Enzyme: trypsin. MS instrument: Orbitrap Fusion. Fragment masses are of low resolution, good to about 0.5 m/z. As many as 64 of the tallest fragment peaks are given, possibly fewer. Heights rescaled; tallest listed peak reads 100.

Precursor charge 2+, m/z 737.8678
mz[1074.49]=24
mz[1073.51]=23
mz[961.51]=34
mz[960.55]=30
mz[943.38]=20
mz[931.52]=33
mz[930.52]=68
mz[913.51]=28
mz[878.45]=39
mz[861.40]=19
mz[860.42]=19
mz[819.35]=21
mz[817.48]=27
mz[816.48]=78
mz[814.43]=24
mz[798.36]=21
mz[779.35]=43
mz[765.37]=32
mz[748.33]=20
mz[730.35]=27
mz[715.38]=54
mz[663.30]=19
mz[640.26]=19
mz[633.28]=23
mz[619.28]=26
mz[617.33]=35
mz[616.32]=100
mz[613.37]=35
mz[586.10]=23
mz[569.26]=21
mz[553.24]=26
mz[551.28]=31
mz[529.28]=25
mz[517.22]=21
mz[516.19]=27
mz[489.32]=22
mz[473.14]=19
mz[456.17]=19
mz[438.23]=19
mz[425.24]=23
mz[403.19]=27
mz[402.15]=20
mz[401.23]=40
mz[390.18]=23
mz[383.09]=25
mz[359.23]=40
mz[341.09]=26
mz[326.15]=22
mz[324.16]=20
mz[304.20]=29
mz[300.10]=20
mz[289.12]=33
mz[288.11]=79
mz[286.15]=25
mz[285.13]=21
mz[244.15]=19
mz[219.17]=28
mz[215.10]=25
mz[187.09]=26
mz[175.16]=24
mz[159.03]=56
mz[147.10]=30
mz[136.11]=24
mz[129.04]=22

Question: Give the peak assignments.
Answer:
175.16 y1
359.23 y3
529.28 y5
616.32 y6
715.38 y7
816.48 y8
930.52 y9
187.09 b2
244.15 b3
913.51 y9-NH3
341.09 b4-H2O
617.33 y6 13C
817.48 y8 13C
931.52 y9 13C

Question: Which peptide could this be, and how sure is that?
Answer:
1) GEGDWNTVSGIIAR: 0.99

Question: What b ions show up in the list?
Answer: b2 and b3.